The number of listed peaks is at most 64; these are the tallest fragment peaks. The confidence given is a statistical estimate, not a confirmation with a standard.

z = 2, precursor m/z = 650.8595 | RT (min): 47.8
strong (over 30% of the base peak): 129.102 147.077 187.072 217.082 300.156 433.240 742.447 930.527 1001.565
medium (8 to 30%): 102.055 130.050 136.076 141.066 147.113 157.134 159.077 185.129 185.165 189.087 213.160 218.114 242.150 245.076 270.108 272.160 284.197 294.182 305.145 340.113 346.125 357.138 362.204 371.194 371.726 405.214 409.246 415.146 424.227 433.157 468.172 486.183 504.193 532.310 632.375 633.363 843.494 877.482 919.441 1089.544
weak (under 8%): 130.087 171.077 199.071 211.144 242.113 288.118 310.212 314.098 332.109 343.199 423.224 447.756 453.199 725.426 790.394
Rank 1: GELASTPIVANTK (prob. 99%)
Mods: none; Chemical formula: C56H97N15O20; Calculated mass: 1299.7034 Da; Bond coverage: 9 of 12; Taxon: Segatella baroniae; Observed mass: 1299.704 Da; Order not shown by the fragments: G1-E2, P7-I8, N11-T12
Fragment assignments: 102.055 = imm. E; 129.102 = y1-H2O; 130.087 = y1-NH3; 147.113 = y1; 157.134 = internal-LA-CO; 159.077 = a2; 171.077 = internal-ST-H2O; 185.129 = internal-LA; 187.072 = b2; 189.087 = internal-ST; 211.144 = internal-PI; 272.160 = a3; 300.156 = b3; 310.212 = internal-PIV; 343.199 = a4; 362.204 = y3; 371.194 = b4; 371.726 = y7++; 433.240 = y4; 532.310 = y5; 725.426 = y7-NH3; 742.447 = y7; 843.494 = y8; 930.527 = y9; 1001.565 = y10
Likely co-fragmented peptide: VIAVEDDQATLK, 2+, precursor 651.35. Ions: 213.160 = b2; 284.197 = b3; 790.394 = y7; 919.441 = y8; 1089.544 = y10

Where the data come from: In terms of species, the sample is from Segatella baroniae B14. Sample details: strain: B14; material: cells; medium: M2-B. Digested with trypsin. Setup: Q Exactive HF, HCD.